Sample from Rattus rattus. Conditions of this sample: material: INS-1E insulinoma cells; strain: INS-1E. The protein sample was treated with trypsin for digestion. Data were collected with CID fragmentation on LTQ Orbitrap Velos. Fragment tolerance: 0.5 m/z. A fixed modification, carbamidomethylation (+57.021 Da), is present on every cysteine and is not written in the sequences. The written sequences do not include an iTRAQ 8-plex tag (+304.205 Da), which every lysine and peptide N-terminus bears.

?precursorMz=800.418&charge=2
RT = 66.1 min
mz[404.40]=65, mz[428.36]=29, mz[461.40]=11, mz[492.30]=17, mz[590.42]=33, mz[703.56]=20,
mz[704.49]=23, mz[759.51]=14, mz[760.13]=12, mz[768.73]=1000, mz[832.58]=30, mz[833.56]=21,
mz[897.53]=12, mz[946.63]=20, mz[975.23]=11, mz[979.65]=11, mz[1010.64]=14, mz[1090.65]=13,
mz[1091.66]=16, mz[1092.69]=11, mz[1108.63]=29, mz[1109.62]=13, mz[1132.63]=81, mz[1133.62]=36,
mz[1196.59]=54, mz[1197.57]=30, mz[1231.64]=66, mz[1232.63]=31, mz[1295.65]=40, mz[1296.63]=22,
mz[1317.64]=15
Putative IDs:
* VGEIEFEGLM[+15.9949]R: 0.99
Modifications: oxidation on M10; Formula: C63[13C]7H114N17[15N]O22S; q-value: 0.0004; Source protein: Gamma-adducin (Add3, Q62847); Observed mass: 1598.821 Da
Assigned peaks: b1 404.40, b2 461.40, b3 590.42, b4 703.56, y6 768.73, b5 832.58, b6 979.65, b7-H2O 1090.65, b7 1108.63, b7 13C 1109.62, y10 1196.59, y10 13C 1197.57